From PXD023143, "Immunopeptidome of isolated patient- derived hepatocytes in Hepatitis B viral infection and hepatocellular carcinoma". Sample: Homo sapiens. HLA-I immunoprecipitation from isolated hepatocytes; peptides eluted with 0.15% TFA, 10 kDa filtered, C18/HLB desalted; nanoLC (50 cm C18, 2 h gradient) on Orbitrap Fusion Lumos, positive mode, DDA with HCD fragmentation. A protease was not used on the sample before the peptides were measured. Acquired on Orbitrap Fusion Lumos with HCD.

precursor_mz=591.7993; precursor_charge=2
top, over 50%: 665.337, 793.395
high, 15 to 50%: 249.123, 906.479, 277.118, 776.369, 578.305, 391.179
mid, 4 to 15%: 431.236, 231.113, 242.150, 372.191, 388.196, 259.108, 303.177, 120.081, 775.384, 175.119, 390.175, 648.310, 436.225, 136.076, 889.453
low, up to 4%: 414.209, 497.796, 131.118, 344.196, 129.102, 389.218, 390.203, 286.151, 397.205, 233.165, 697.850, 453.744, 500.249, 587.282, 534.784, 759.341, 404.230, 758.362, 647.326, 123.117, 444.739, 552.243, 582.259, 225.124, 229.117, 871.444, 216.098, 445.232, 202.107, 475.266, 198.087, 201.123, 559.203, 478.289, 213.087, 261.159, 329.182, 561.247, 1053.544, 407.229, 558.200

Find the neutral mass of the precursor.
The value is 1181.584 Da, the product of (m/z − 1.00728) and 2.

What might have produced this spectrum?
1) EFLQSFQQR (99%)

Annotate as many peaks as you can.
ion	m/z
Imm-F	120.081
y1+	175.119
int(QS-H2O)	198.087
int(QS)	216.098
int(FL-CO)	233.165
int(LQ)	242.150
a2+	249.123
b2-H2O+	259.108
int(FL)	261.159
b2+	277.118
y2-NH3+	286.151
y2+	303.177
int(LQS)	329.182
b3-H2O+	372.191
y6-H2O++	388.196
int(FLQ)	389.218
b3+	390.203
y6++	397.205
y3-NH3+	414.209
y3+	431.236
y7-H2O++	444.739
y7-NH3++	445.232
y7++	453.744
b4-H2O+	500.249
y4+	578.305
b5-H2O+	587.282
y5-H2O+	647.326
y5-NH3+	648.310
y5+	665.337
y6-H2O+	775.384
y6-NH3+	776.369
y6+	793.395
y7-NH3+	889.453
y7+	906.479
y8+	1053.544

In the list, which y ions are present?
y1, y2, y3, y4, y5, y6, y7 and y8.

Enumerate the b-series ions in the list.
b2 and b3.

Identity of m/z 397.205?
The ion at m/z 397.205 is y6++, corresponding to the last 6 residues (QSFQQR), charge 2+.